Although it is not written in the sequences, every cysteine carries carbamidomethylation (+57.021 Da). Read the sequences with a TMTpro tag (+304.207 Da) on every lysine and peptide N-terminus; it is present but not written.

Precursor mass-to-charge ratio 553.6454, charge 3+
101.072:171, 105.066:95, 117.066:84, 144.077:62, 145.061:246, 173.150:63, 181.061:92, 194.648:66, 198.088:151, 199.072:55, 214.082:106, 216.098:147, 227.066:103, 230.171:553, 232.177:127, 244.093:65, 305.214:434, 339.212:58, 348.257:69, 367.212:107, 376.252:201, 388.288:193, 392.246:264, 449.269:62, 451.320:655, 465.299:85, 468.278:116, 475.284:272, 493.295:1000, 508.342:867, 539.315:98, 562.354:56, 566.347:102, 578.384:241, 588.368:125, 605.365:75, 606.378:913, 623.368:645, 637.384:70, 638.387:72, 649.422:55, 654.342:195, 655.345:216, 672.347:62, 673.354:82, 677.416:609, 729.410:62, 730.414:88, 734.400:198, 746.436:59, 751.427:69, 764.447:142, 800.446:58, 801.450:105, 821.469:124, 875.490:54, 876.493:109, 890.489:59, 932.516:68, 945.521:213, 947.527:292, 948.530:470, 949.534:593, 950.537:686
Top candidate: STIASGSQDGK
Confidence in the match: 99%
Modifications: only the fixed ones; Chemical formula: C57[13C]14H121N15[15N]4O25; Calculated mass: 1657.9132 Da; Precursor error: +0.7 ppm; Bonds covered: 10 of 10; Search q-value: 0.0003; Protein match: Protein transport protein SEC13 homolog B (SEC13B, O64740)
Fragment annotation:
451.320: y1
508.342: y2
623.368: y3
751.427: y4
392.246: b1
493.295: b2
606.378: b3
677.416: b4
764.447: b5
821.469: b6
734.400: y4-NH3
367.212: y4-H2O(2+)
475.284: b2-H2O
588.368: b3-H2O
746.436: b5-H2O
890.489: b7-H2O
465.299: a2
578.384: a3
649.422: a4
117.066: internal-SG-CO
145.061: internal-SG
198.088: internal-SQ-H2O
216.098: internal-SQ
244.093: internal-QD
101.072: imm(Q)
305.214: tag ion

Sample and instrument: The specimen is from Arabidopsis thaliana. Conditions of this sample: material: seedlings; medium: MS solid medium. Digested with trypsin. Setup: Q Exactive HF, HCD.